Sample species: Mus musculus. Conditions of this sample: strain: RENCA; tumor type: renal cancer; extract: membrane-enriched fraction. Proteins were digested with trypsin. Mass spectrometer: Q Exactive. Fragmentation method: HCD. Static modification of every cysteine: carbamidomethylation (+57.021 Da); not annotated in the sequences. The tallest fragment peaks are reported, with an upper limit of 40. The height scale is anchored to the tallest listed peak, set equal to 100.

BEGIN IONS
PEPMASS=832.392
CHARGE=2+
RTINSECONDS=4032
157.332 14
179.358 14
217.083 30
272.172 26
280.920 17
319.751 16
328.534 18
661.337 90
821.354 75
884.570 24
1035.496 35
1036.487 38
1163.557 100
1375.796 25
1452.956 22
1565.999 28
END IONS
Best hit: SEGQVQTLCPEYPR
P(correct): 90%
Modifications: only the fixed ones | Calculated monoisotopic mass: 1662.7672 Da | Protein match: P2X purinoceptor 7 (P2rx7, Q9Z1M0) | Order not shown by the fragments: S1-E2, G3-V5, T7-L8, P10-Y12, P13-R14
What each peak is:
b2: 217.083
y2: 272.172
y5: 661.337
y6: 821.354
y8: 1035.496
y9: 1163.557